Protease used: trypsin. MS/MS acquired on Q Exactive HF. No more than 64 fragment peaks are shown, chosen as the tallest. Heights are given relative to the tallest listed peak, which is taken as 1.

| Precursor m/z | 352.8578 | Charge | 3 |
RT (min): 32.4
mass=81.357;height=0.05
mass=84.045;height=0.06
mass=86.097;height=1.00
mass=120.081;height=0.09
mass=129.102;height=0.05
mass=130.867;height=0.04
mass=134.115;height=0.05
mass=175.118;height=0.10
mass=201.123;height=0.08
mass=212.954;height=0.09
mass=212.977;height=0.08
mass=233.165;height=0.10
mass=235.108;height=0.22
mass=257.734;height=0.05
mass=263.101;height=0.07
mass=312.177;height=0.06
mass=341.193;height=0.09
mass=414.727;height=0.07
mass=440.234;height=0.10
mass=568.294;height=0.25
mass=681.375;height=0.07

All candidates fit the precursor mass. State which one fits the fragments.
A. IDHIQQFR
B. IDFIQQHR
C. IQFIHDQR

B
For the b and y ions, the match counts are 2 for A, 7 for B and 1 for C.

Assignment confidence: secure, 99%
Labelled peaks:
- immonium Q-17, 84.05
- immonium L/I, 86.10
- immonium F, 120.08
- y1, 175.12
- a2, 201.12
- DF-28 internal, 235.11
- DF internal, 263.10
- y2, 312.18
- y5(2+), 341.19
- y6(2+), 414.73
- y3, 440.23
- y4, 568.29
- y5, 681.38